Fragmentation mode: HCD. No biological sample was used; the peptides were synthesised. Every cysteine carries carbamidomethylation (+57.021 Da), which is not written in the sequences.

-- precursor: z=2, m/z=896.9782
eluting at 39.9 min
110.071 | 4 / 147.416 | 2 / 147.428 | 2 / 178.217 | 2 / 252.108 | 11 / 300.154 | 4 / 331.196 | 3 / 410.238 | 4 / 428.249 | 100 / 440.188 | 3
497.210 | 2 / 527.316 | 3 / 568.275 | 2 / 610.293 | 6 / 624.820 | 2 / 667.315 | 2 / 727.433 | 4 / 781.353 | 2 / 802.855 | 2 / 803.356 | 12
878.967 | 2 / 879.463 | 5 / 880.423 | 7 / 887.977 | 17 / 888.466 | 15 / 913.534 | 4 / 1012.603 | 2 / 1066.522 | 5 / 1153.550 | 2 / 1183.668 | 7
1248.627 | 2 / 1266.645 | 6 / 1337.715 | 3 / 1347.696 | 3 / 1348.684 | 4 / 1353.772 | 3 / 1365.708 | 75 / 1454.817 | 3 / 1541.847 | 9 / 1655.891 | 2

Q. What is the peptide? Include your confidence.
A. HNSTGLGNVSVSLVPPSK - near certain, 99%

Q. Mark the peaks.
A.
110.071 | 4 imm(H) / 147.416 | 2 n/a / 147.428 | 2 n/a / 178.217 | 2 n/a / 252.108 | 11 b2 / 300.154 | 4 n/a / 331.196 | 3 y3 / 410.238 | 4 y4-18 / 428.249 | 100 y4 / 440.188 | 3 b4
497.210 | 2 b5 / 527.316 | 3 y5 / 568.275 | 2 b12-18^2+ / 610.293 | 6 b6 / 624.820 | 2 b13-18^2+ / 667.315 | 2 b7 / 727.433 | 4 y7 / 781.353 | 2 b8 / 802.855 | 2 n/a / 803.356 | 12 n/a
878.967 | 2 n/a / 879.463 | 5 n/a / 880.423 | 7 b9 / 887.977 | 17 precursor-18^2+ / 888.466 | 15 precursor-17^2+ / 913.534 | 4 y9 / 1012.603 | 2 y10 / 1066.522 | 5 b11 / 1153.550 | 2 b12 / 1183.668 | 7 y12
1248.627 | 2 b13-18 / 1266.645 | 6 b13 / 1337.715 | 3 a14 / 1347.696 | 3 b14-18 / 1348.684 | 4 b14-17 / 1353.772 | 3 y14 / 1365.708 | 75 b14 / 1454.817 | 3 y15 / 1541.847 | 9 y16 / 1655.891 | 2 y17